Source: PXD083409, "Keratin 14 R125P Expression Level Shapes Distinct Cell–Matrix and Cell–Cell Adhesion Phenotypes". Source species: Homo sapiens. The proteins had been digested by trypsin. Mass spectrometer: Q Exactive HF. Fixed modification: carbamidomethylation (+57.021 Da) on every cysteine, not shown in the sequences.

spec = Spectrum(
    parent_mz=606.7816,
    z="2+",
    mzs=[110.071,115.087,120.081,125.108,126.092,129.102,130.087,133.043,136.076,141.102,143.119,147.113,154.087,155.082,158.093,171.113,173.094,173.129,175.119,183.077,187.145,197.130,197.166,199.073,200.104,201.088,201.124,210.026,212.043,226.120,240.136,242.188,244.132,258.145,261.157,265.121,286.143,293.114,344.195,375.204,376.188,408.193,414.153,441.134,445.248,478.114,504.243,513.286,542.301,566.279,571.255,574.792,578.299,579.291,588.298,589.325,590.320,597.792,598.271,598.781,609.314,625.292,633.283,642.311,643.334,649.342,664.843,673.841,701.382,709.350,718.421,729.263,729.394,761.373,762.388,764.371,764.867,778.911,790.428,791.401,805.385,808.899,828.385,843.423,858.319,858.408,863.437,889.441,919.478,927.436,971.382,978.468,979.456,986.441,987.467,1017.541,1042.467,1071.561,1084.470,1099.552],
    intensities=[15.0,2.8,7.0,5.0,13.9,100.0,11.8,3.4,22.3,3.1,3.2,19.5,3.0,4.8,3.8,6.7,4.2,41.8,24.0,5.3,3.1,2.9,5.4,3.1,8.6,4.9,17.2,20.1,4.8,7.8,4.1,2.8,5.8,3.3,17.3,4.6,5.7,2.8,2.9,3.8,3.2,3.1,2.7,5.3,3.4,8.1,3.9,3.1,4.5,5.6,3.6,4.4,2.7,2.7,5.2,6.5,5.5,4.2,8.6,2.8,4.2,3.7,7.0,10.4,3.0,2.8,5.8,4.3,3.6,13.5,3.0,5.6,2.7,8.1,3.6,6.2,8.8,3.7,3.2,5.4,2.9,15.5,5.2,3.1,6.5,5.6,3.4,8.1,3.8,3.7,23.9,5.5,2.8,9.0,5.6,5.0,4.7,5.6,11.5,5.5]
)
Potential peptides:
1) [Acetyl]-KDVDAAYM[Oxidation]NK: high, 85%
2) none of these: very low, 15%
Formula: C51H81N13O19S; Precursor mass error: -0.5 ppm; Intensity explained: 32%; Backbone bonds with an ion: 6 of 9; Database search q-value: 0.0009; Observed mass: 1211.549 Da
Fragment annotation: 129.102: y1-H2O; 130.087: y1-NH3; 136.076: imm(Y); 143.119: a1; 147.113: y1; 171.113: b1; 244.132: y2-NH3; 258.145: a2; 261.157: y2; 286.143: b2; 344.195: y3-CH4SO; 408.193: y3; 571.255: y4; 578.299: y5-CH4SO; 598.271: parent-NH3++; 625.292: b6-NH3; 642.311: b6; 805.385: b7; 927.436: y8; 1042.467: y9